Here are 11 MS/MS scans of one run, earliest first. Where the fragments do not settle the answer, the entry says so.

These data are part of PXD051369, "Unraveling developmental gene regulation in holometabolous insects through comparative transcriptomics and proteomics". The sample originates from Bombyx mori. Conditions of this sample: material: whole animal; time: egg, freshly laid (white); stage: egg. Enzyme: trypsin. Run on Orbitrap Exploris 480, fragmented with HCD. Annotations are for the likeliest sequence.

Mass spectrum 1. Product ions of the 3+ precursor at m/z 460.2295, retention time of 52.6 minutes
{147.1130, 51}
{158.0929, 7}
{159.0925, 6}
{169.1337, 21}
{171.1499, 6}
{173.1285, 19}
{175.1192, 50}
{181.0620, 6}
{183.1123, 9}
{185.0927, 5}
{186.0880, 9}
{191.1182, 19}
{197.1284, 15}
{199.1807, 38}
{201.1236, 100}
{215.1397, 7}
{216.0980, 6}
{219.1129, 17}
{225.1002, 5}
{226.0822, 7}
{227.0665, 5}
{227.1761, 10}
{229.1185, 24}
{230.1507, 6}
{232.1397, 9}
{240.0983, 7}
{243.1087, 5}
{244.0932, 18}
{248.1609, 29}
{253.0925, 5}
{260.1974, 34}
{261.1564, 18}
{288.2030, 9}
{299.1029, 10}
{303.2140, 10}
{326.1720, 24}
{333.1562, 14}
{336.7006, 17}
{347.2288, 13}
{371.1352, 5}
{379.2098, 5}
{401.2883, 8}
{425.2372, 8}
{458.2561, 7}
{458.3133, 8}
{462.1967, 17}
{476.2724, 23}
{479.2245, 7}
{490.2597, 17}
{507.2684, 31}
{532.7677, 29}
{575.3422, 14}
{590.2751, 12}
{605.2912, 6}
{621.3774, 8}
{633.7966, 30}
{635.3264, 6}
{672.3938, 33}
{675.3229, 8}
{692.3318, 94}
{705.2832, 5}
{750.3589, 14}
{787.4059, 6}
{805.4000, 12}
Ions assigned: 147.1130 [y(1) +K], 248.1609 [y(2) +T], 347.2288 [y(3) +V], 476.2724 [y(4) +E], 575.3422 [y(5) +V], 672.3938 [y(6) +P], 336.7006 [y(6)^2+], 219.1129 [b(2) +FA], 333.1562 [b(3) +N], 462.1967 [b(4) +E], 705.2832 [b(6) +QD], 230.1507 [y(2)-H2O], 191.1182 [a(2)], 326.1720 [internal PVE], 425.2372 [internal PVEV]
Proposed peptides:
#1 FANEQDPVEVTK via the M+2 peak | very high
Modifications: none
Residues whose order the peaks leave open: F1-A2, Q5-D6

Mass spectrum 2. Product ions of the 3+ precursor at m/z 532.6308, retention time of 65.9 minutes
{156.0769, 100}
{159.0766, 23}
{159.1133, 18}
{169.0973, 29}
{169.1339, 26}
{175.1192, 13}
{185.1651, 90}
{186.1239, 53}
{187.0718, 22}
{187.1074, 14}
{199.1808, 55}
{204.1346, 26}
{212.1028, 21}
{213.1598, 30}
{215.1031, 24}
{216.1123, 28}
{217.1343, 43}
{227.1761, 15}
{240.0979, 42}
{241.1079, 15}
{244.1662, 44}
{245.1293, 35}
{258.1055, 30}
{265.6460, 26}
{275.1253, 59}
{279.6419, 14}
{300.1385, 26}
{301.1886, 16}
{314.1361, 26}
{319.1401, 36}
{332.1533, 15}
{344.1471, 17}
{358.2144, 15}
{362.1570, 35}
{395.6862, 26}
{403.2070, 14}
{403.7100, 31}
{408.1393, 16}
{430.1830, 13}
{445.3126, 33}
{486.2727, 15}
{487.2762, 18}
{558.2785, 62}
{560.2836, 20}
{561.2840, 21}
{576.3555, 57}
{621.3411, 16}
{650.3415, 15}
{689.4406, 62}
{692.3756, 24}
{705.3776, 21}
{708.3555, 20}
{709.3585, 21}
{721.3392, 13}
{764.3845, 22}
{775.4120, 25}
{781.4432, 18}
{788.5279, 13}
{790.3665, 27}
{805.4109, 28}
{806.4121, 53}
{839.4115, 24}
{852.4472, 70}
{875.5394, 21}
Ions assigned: no assignments
Proposed peptides: none found

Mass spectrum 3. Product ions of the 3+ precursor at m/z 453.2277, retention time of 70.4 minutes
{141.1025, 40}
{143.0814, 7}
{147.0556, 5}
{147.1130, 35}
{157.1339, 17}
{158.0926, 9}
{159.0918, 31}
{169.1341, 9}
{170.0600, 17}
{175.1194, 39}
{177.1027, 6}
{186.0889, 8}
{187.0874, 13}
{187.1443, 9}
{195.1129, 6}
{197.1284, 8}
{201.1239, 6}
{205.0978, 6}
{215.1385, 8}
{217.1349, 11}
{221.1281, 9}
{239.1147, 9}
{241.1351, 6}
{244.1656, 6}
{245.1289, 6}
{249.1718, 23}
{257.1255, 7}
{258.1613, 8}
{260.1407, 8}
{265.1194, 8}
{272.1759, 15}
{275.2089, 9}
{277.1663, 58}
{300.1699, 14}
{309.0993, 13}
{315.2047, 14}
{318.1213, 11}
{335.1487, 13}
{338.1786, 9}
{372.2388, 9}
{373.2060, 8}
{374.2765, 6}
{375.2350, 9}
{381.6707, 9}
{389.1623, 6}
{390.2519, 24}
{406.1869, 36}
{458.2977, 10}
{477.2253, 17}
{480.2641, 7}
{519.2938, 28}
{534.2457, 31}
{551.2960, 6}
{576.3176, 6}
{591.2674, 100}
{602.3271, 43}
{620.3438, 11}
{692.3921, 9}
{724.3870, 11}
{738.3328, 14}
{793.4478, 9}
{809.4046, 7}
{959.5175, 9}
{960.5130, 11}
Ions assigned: 175.1194 [y(1) +R], 335.1487 [y(2) +C[Carbamidomethyl]], 406.1869 [y(3) +A], 477.2253 [y(4) +A], 239.1147 [y(4)^2+], 534.2457 [y(5) +G], 591.2674 [y(6) +G], 738.3328 [y(7) +F], 277.1663 [b(2) +[Delta:H(2)C(2)]-HL], 390.2519 [b(3) +I], 519.2938 [b(4) +E], 620.3438 [b(5) +T], 158.0926 [y(1)-NH3], 318.1213 [y(2)-NH3], 389.1623 [y(3)-NH3], 372.2388 [b(3)-H2O], 602.3271 [b(5)-H2O], 249.1718 [a(2)], 143.0814 [internal AA], 177.1027 [internal FG-CO], 186.0889 [internal GGA], 205.0978 [internal FG], 257.1255 [internal GGAA]
Proposed peptides:
#1 [Delta:H(2)C(2)]-HLIETFGGAAC[Carbamidomethyl]R | high
Modifications: an acetaldehyde adduct on the N-terminus and carbamidomethylation on C11
Mass error: +0.3 ppm
Residues whose order the peaks leave open: H1-L2

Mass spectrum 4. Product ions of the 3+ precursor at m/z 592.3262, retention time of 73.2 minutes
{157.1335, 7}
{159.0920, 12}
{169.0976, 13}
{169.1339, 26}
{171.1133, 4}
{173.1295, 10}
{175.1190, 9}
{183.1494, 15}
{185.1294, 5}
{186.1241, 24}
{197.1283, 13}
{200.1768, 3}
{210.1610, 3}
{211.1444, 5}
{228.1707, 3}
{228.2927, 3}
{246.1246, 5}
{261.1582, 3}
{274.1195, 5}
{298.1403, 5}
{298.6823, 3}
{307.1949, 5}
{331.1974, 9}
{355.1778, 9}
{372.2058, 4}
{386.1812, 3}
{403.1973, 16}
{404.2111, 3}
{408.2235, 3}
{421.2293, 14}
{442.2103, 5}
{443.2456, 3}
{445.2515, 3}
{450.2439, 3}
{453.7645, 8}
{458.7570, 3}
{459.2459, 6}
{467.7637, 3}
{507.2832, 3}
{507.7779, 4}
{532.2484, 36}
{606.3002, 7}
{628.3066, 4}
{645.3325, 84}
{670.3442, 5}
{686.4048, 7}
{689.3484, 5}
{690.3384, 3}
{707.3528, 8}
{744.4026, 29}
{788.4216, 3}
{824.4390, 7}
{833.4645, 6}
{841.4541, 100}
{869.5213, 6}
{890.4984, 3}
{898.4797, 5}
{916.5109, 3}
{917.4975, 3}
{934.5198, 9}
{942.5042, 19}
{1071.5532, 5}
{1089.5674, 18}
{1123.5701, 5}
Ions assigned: 175.1190 [y(1) +R], 403.1973 [y(3) +NN], 532.2484 [y(4) +E], 645.3325 [y(5) +L], 744.4026 [y(6) +V], 841.4541 [y(7) +P], 421.2293 [y(7)^2+], 942.5042 [y(8) +T], 1089.5674 [y(9) +F], 686.4048 [b(5)], 833.4645 [b(6) +F], 934.5198 [b(7) +T], 467.7637 [b(7)^2+], 386.1812 [y(3)-NH3], 628.3066 [y(5)-NH3], 824.4390 [y(7)-NH3], 1071.5532 [y(9)-H2O], 916.5109 [b(7)-H2O], 917.4975 [b(7)-NH3], 458.7570 [b(7)-H2O^2+], 459.2459 [b(7)-NH3^2+], 507.2832 [b(8)-H2O^2+], 507.7779 [b(8)-NH3^2+], 169.1339 [internal PV-CO], 197.1283 [internal PV], 246.1246 [internal SW-CO], 274.1195 [internal SW], 159.0920 [imm(W)]
Proposed peptides:
#1 K[Carbamidomethyl]VSWKFTPVLENNR | very low
#2 KVSWK[Carbamidomethyl]FTPVLENNR | very low
#3 [Carbamidomethyl]-KVSWKFTPVLENNR | very low
The fragments leave the site open.

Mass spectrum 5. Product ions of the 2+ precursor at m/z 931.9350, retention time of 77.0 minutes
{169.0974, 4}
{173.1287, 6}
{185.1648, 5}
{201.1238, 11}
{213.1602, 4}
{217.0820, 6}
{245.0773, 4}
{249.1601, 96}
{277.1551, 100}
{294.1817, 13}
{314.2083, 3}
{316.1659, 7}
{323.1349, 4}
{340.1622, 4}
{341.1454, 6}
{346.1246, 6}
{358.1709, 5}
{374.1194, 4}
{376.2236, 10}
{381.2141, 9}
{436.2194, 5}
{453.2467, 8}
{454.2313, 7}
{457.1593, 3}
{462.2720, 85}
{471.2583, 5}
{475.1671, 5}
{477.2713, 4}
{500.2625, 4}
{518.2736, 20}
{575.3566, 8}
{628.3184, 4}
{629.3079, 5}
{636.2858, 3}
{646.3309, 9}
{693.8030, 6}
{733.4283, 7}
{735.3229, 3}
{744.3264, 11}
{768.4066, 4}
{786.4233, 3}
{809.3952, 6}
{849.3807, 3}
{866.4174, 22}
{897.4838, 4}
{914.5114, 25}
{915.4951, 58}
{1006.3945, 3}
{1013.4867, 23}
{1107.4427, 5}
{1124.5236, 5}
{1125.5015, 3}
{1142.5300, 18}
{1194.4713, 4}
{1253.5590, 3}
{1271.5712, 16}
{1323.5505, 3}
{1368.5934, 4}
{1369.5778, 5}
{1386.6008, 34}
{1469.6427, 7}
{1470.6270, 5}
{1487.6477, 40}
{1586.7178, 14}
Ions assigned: 294.1817 [y(2) +FK], 381.2141 [y(3) +S], 518.2736 [y(4) +H], 646.3309 [y(5) +Q], 809.3952 [y(6) +Y], 866.4174 [y(7) +G], 1013.4867 [y(8) +F], 1142.5300 [y(9) +E], 1271.5712 [y(10) +E], 636.2858 [y(10)^2+], 1386.6008 [y(11) +N[Deamidated]], 693.8030 [y(11)^2+], 1487.6477 [y(12) +T], 744.3264 [y(12)^2+], 1586.7178 [y(13) +V], 277.1551 [b(2) +YL], 376.2236 [b(3) +V], 477.2713 [b(4) +T], 500.2625 [y(4)-H2O], 628.3184 [y(5)-H2O], 629.3079 [y(5)-NH3], 1124.5236 [y(9)-H2O], 1125.5015 [y(9)-NH3], 1253.5590 [y(10)-H2O], 1368.5934 [y(11)-H2O], 1369.5778 [y(11)-NH3], 1469.6427 [y(12)-H2O], 1470.6270 [y(12)-NH3], 735.3229 [y(12)-H2O^2+], 249.1601 [a(2)], 173.1287 [internal VT-CO], 185.1648 [internal LV-CO], 201.1238 [internal VT], 213.1602 [internal LV], 217.0820 [internal TN[Deamidated]], 245.0773 [internal N[Deamidated]E], 314.2083 [internal LVT], 346.1246 [internal TN[Deamidated]E], 374.1194 [internal N[Deamidated]EE], 475.1671 [internal TN[Deamidated]EE]
Proposed peptides:
#1 YLVTN[Deamidated]EEFGYQHSFK | very high
Modifications: deamidation on N5
Mass error: +1.7 ppm
Residues whose order the peaks leave open: Y1-L2, F14-K15

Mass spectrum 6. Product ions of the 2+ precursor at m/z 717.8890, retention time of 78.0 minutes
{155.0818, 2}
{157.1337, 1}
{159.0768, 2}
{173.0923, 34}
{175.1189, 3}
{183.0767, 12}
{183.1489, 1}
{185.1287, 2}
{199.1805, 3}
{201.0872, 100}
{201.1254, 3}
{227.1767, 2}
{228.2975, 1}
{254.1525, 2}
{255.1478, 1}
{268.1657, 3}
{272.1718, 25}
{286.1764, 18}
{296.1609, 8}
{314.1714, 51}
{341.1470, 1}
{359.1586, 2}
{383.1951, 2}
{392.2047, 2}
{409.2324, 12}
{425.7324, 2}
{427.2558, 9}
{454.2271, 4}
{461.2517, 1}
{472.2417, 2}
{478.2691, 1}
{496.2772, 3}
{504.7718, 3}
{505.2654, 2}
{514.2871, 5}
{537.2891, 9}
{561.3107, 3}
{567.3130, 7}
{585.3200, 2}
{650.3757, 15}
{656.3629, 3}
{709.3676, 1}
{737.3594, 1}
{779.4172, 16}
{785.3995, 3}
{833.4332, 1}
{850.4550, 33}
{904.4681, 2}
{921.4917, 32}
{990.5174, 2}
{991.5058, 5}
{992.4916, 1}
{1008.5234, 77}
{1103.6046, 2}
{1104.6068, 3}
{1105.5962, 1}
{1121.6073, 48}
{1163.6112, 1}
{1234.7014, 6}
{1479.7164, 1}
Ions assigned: 175.1189 [y(1) +R], 272.1718 [y(2) +P], 409.2324 [y(3) +H], 537.2891 [y(4) +Q], 650.3757 [y(5) +L], 779.4172 [y(6) +E], 850.4550 [y(7) +A], 425.7324 [y(7)^2+], 921.4917 [y(8) +A], 461.2517 [y(8)^2+], 1008.5234 [y(9) +S], 504.7718 [y(9)^2+], 1121.6073 [y(10) +L], 561.3107 [y(10)^2+], 1234.7014 [y(11) +I], 201.0872 [b(2) +[Acetyl]-SA], 314.1714 [b(3) +I], 427.2558 [b(4) +L], 514.2871 [b(5) +S], 585.3200 [b(6) +A], 656.3629 [b(7) +A], 785.3995 [b(8) +E], 1163.6112 [b(11) +LQH], 255.1478 [y(2)-NH3], 392.2047 [y(3)-NH3], 833.4332 [y(7)-NH3], 904.4681 [y(8)-NH3], 990.5174 [y(9)-H2O], 991.5058 [y(9)-NH3], 1103.6046 [y(10)-H2O], 183.0767 [b(2)-H2O], 296.1609 [b(3)-H2O], 496.2772 [b(5)-H2O], 567.3130 [b(6)-H2O], 173.0923 [a(2)], 286.1764 [a(3)], 709.3676 [precursor-NH3^2+], 157.1337 [internal AI-CO], 159.0768 [internal SA], 185.1287 [internal AI], 199.1805 [internal IL-CO], 201.1254 [internal LS], 227.1767 [internal IL], 359.1586 [internal SAAE]
Proposed peptides:
#1 [Acetyl]-SAILSAAELQHPR | high
Modifications: acetylation on the N-terminus
Mass error: +0.5 ppm
Residues whose order the peaks leave open: S1-A2

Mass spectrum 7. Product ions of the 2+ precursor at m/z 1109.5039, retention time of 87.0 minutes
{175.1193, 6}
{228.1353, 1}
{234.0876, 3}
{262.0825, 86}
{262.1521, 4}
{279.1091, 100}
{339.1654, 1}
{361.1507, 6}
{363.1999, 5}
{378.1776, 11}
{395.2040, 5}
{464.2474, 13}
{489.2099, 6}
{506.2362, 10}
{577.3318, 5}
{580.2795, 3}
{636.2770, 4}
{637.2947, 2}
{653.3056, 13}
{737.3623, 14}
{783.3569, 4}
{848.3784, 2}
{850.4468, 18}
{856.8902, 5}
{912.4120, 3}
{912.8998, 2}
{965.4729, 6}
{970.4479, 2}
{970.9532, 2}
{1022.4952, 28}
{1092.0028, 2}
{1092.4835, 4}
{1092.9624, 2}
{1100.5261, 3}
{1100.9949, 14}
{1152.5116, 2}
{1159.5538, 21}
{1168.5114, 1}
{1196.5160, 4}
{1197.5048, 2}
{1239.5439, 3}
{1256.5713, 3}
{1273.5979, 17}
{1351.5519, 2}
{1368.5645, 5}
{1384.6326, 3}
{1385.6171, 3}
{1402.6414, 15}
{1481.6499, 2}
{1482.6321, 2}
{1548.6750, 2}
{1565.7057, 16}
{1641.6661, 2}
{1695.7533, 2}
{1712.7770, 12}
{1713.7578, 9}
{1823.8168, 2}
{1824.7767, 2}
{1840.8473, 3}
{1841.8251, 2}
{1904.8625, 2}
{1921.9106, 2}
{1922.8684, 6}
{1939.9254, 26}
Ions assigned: no assignments
Proposed peptides: none found

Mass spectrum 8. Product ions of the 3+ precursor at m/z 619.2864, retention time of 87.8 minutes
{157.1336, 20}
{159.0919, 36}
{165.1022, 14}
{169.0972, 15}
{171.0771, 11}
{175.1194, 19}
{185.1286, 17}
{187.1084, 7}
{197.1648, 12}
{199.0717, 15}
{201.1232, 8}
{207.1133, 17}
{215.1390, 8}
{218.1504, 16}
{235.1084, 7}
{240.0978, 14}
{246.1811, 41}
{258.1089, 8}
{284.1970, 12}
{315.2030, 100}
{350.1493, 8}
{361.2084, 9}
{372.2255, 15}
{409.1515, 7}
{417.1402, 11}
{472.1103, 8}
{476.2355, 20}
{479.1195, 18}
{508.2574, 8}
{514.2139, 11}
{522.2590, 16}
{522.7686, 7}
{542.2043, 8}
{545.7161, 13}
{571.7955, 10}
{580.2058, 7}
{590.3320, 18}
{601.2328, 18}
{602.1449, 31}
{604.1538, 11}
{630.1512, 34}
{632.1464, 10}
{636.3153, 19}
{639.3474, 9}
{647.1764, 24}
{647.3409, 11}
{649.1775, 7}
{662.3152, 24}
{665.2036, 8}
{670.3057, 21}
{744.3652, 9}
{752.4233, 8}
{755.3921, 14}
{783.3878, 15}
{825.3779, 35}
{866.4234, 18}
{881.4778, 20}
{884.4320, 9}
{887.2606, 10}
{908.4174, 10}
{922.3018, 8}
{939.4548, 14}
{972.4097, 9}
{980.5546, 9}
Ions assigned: 246.1811 [y(2) +VK], 361.2084 [y(3) +D], 476.2355 [y(4) +D], 662.3152 [y(5) +W], 825.3779 [y(6) +Y], 972.4097 [y(7) +M[Oxidation]], 670.3057 [b(6)], 783.3878 [b(7) +L], 884.4320 [b(8) +T], 908.4174 [y(7)-CH4SO], 866.4234 [b(8)-H2O], 755.3921 [a(7)], 417.1402 [internal WDD], 580.2058 [internal YWDD], 159.0919 [imm(W)]
Proposed peptides:
#1 KITD[Dehydrated]DDLTM[Oxidation]YWDDVK | very low
#2 KITDD[Dehydrated]DLTM[Oxidation]YWDDVK | very low
#3 KITDDD[Dehydrated]LTM[Oxidation]YWDDVK | very low
#4 KIT[Dehydrated]DDDLTM[Oxidation]YWDDVK | very low
The fragments leave the site open.

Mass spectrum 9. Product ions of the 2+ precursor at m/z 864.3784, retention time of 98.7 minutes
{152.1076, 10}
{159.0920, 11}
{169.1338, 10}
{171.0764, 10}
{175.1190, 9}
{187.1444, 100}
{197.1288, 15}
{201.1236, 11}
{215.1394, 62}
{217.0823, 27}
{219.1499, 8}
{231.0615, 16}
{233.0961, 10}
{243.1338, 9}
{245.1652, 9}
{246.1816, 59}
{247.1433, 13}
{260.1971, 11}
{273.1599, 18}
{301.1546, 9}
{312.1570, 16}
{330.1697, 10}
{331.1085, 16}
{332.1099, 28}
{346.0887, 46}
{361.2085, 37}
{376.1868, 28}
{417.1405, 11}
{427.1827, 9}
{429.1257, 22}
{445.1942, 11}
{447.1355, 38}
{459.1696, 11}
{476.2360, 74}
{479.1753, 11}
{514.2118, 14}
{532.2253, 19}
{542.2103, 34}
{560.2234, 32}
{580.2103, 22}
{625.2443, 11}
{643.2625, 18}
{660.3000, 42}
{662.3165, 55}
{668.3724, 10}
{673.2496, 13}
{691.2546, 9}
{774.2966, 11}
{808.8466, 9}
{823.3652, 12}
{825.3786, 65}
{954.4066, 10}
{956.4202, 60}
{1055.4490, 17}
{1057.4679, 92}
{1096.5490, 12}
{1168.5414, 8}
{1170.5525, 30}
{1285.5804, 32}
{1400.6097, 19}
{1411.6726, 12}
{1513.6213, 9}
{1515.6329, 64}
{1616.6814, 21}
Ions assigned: 246.1816 [y(2) +VK], 361.2085 [y(3) +D], 476.2360 [y(4) +D], 662.3165 [y(5) +W], 825.3786 [y(6) +Y], 1055.4490 [y(8) +T[Dehydrated]M[Oxidation]], 1168.5414 [y(9) +L], 1513.6213 [y(12) +DDD], 215.1394 [b(2) +IT], 330.1697 [b(3) +D], 445.1942 [b(4) +D], 560.2234 [b(5) +D], 954.4066 [y(7)-H2O], 197.1288 [b(2)-H2O], 312.1570 [b(3)-H2O], 427.1827 [b(4)-H2O], 542.2103 [b(5)-H2O], 187.1444 [a(2)], 532.2253 [a(5)], 217.0823 [internal TD], 231.0615 [internal DD], 332.1099 [internal TDD], 346.0887 [internal DDD], 417.1405 [internal WDD], 447.1355 [internal TDDD], 459.1696 [internal DDDL], 159.0920 [imm(W)]
Proposed peptides:
#1 ITDDDLT[Dehydrated]M[Oxidation]YWDDVK | high
Modifications: dehydration on T7 and oxidation on M8
Mass error: +1.5 ppm
Residues whose order the peaks leave open: I1-T2, T7-M8, V13-K14

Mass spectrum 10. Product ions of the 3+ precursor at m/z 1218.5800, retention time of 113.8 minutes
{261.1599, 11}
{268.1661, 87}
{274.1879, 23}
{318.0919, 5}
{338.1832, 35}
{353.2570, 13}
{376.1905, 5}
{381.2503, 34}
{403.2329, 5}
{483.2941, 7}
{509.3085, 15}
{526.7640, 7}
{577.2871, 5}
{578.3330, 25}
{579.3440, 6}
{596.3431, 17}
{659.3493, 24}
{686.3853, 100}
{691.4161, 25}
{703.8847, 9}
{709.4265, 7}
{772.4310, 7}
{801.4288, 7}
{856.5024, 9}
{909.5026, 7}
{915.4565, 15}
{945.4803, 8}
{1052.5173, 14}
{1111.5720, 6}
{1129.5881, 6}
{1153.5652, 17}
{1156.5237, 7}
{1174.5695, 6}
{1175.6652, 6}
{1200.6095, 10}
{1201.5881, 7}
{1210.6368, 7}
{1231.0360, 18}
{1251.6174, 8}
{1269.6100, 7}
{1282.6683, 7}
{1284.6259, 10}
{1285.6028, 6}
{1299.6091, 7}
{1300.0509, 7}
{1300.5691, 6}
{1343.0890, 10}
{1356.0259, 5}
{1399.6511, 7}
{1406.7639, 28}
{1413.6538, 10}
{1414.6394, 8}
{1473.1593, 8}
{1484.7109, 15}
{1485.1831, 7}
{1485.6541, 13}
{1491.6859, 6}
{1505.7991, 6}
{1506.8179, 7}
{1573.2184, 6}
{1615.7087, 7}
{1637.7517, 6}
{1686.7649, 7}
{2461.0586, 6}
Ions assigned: 274.1879 [y(2) +VR], 403.2329 [y(3) +E], 686.3853 [y(6) +PSV], 915.4565 [y(8) +ND], 1052.5173 [y(9) +H], 526.7640 [y(9)^2+], 1153.5652 [y(10) +T], 577.2871 [y(10)^2+], 1413.6538 [y(12) +EM], 1615.7087 [y(14) +MA], 1686.7649 [y(15) +A], 2461.0586 [y(22)], 1231.0360 [y(22)^2+], 1343.0890 [y(24)^2+ +SH], 1473.1593 [y(26)^2+ +FI], 1573.2184 [y(28)^2+ +SI], 268.1661 [b(3) +[Delta:H(2)C(2)]-VAA], 381.2503 [b(4) +I], 509.3085 [b(5) +Q], 596.3431 [b(6) +S], 709.4265 [b(7) +I], 856.5024 [b(8) +F], 578.3330 [b(6)-H2O], 691.4161 [b(7)-H2O], 1175.6652 [b(11)-H2O], 353.2570 [a(4)], 261.1599 [internal IF], 338.1832 [internal ISH]
Proposed peptides:
#1 [Delta:H(2)C(2)]-VAAIQSIFISHPTGEMMQAMAEMTHNDPSVEVR | high
Modifications: an acetaldehyde adduct on the N-terminus
Mass error: +1.0 ppm
Residues whose order the peaks leave open: V1-A3, S10-H11, P12-Q18, M20-A21, E22-M23, N26-D27, P28-V30, V32-R33

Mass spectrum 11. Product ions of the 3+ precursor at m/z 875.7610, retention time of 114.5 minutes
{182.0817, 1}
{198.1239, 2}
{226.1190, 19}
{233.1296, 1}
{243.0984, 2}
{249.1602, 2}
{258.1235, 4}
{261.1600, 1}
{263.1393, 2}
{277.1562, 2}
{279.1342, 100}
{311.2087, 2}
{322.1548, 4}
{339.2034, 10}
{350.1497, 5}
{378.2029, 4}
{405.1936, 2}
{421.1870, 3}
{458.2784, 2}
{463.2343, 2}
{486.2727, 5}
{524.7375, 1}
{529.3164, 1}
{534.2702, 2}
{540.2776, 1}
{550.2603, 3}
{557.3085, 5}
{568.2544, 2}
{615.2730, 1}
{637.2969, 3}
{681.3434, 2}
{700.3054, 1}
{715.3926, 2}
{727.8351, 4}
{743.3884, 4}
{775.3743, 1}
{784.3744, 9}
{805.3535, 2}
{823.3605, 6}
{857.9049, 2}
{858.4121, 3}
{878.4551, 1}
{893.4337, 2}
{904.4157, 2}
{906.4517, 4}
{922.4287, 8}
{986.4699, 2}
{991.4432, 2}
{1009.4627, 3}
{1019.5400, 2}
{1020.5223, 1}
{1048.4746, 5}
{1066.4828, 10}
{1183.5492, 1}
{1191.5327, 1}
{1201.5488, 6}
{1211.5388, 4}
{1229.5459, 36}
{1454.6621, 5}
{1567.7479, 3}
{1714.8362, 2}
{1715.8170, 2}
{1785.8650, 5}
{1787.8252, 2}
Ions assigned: 182.0817 [y(1) +Y], 279.1342 [y(2) +P], 378.2029 [y(3) +V], 243.0984 [b(2) +[Acetyl]-EA], 550.2603 [b(5) +LGH], 637.2969 [b(6) +S], 823.3605 [b(8) +GE], 922.4287 [b(9) +V], 1009.4627 [b(10) +S], 1066.4828 [b(11) +G], 1229.5459 [b(12) +Y], 615.2730 [b(12)^2+], 1454.6621 [b(14) +PQ], 727.8351 [b(14)^2+], 1567.7479 [b(15) +L], 784.3744 [b(15)^2+], 857.9049 [b(16)^2+ +F], 1785.8650 [b(17) +A], 893.4337 [b(17)^2+], 986.4699 [b(18)^2+ +W], 805.3535 [b(8)-H2O], 904.4157 [b(9)-H2O], 991.4432 [b(10)-H2O], 1048.4746 [b(11)-H2O], 524.7375 [b(11)-H2O^2+], 1211.5388 [b(12)-H2O], 775.3743 [b(15)-H2O^2+], 1201.5488 [a(12)], 198.1239 [internal PQ-CO], 226.1190 [internal PQ], 249.1602 [internal YI-CO], 258.1235 [internal AW], 261.1600 [internal LF], 277.1562 [internal YI], 322.1548 [internal WY-CO], 339.2034 [internal PQL], 350.1497 [internal WY], 405.1936 [internal FAW], 421.1870 [internal AWY], 463.2343 [internal WYI], 486.2727 [internal PQLF], 534.2702 [internal AWYI], 557.3085 [internal PQLFA], 568.2544 [internal FAWY], 743.3884 [internal PQLFAW], 858.4121 [b(16)^2+ 13C]
Proposed peptides:
#1 [Acetyl]-EALGHSGEVSGYPQLFAWYIVPY | moderate